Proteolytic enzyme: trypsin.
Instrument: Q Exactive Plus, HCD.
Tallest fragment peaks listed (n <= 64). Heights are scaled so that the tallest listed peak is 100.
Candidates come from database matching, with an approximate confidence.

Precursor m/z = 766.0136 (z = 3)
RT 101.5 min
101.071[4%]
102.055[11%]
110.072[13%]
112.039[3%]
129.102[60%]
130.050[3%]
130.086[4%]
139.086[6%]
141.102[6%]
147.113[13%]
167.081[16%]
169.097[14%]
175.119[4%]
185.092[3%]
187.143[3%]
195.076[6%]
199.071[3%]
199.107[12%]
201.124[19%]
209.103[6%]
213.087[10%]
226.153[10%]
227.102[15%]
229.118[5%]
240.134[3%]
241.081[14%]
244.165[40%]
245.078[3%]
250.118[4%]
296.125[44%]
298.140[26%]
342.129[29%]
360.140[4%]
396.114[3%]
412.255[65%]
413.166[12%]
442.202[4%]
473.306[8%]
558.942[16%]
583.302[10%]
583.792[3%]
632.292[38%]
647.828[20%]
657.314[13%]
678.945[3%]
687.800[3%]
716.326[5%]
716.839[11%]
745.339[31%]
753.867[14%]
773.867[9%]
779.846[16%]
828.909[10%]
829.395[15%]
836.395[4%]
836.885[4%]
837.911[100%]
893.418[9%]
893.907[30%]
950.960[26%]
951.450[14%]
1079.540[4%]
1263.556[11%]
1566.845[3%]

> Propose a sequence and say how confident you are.
DLS[Phospho]PEPAPDEGPRRDGDPAPK, firm, 99%

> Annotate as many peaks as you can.
102.055: Imm-E, 129.102: y1-H2O, 130.086: y1-NH3, 141.102: int PA-CO, 147.113: y1, 169.097: int PA, 185.092: int PD-CO, 199.107: int PE-CO, 201.124: a2, 213.087: int PD, 226.153: y2-H2O, 227.102: int PE, 229.118: b2, 244.165: y2, 245.078: int DE, 298.140: b3-H3PO4, 342.129: int PDE, 396.114: b3, 412.255: y4, 413.166: int APDE, 583.302: y11(2+), 647.828: y12(2+), 753.867: y14(2+), 828.909: y16-H2O(2+), 829.395: y16-NH3(2+), 836.395: b16-H3PO4(2+), 837.911: y16(2+), 893.907: b17-H3PO4(2+), 950.960: y18(2+)